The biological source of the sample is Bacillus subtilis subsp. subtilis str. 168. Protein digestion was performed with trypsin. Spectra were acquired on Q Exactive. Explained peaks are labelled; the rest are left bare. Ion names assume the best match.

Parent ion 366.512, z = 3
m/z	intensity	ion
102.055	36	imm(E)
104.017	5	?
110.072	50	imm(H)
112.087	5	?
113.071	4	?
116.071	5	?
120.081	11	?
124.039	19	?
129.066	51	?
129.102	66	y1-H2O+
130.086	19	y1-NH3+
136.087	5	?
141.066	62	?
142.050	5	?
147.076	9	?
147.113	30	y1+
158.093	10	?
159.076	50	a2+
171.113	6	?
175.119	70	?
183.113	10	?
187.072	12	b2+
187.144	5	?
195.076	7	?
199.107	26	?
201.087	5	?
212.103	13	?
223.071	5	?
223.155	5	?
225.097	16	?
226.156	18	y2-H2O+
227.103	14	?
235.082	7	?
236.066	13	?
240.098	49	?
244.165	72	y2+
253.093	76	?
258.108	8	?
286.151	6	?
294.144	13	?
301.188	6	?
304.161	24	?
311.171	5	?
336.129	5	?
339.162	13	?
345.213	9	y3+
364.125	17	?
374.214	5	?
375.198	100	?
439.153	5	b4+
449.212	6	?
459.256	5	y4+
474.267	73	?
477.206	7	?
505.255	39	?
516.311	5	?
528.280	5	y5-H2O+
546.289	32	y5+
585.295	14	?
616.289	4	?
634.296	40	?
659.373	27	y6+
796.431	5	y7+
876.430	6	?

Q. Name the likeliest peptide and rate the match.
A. GEDHISNTPK
Confidence: 0.99

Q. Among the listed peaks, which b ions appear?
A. b2 and b4.